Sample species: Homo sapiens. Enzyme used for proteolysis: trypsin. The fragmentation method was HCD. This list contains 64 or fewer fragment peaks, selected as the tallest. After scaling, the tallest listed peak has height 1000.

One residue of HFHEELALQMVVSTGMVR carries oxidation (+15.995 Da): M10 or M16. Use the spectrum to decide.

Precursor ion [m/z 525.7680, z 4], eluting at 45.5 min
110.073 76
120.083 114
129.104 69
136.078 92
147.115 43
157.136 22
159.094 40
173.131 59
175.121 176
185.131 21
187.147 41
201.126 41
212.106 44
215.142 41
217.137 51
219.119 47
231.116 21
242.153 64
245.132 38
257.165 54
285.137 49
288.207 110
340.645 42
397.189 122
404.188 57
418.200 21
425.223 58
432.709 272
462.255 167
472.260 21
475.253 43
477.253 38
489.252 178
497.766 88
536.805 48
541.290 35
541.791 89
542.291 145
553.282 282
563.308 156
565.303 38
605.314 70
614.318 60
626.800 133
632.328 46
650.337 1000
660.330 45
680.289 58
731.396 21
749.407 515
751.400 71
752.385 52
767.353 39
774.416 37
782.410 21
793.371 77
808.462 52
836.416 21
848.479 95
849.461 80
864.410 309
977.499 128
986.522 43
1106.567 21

M10 bears the modification, and the peptide is HFHEELALQM(ox)VVSTGMVR. Placement on M10 fits y4 at 462.255, y6 at 650.337 and y7 at 749.407; placement on M16 does not.

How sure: 99%
Annotated peaks: {"y1": 175.121, "y4": 462.255, "y5": 563.308, "y6": 650.337, "y7": 749.407, "y8": 848.479, "b2": 285.137, "b5": 680.289, "b5 2+": 340.645, "b6": 793.371, "b6 2+": 397.189, "b7": 864.410, "b7 2+": 432.709, "b8": 977.499, "b8 2+": 489.252, "b9 2+": 553.282, "b10 2+": 626.800, "b10 3+": 418.200, "y2-NH3": 257.165, "y6-H2O": 632.328, "y7-H2O": 731.396, "b3-H2O": 404.188, "a7": 836.416, "internal-LA-CO": 157.136, "internal-LA": 185.131, "internal-LQ": 242.153, "imm H": 110.073, "imm F": 120.083}